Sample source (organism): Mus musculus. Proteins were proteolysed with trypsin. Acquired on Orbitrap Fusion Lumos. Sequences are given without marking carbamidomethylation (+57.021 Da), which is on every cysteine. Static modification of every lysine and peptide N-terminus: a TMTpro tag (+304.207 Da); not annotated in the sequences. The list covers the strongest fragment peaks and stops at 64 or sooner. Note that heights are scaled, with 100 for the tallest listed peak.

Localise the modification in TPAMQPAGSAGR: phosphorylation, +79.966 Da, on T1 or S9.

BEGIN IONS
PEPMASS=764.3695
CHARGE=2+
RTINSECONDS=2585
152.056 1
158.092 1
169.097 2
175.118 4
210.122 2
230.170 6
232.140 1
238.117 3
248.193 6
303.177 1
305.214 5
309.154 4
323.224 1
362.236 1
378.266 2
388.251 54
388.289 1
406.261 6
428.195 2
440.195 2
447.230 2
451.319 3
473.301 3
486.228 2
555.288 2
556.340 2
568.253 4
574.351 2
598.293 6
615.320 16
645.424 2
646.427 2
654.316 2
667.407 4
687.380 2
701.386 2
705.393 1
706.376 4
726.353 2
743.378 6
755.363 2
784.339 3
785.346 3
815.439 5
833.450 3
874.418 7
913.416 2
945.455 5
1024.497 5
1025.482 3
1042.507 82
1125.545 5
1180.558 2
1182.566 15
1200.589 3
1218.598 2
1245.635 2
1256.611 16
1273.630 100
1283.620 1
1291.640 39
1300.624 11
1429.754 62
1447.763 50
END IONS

Modified at T1: T[Phospho]PAMQPAGSAGR. The ions y7 at 615.320, y9 at 874.418 and y11 at 1042.507 fit T1 and not S9.

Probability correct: 0.99
Fragment assignments:
m/z 158.092: y1-NH3
m/z 175.118: y1
m/z 232.140: y2
m/z 303.177: y3
m/z 305.214: cleaved tag
m/z 428.195: int PAMQ
m/z 447.230: y5
m/z 486.228: b1
m/z 555.288: a2
m/z 556.340: b3-H3PO4
m/z 598.293: y7-NH3
m/z 615.320: y7
m/z 654.316: b3
m/z 687.380: b4-H3PO4
m/z 726.353: y8-NH3
m/z 743.378: y8
m/z 755.363: precursor-H2O++
m/z 815.439: b5-H3PO4
m/z 874.418: y9
m/z 913.416: b5
m/z 945.455: y10
m/z 1024.497: y11-H2O
m/z 1025.482: y11-NH3
m/z 1042.507: y11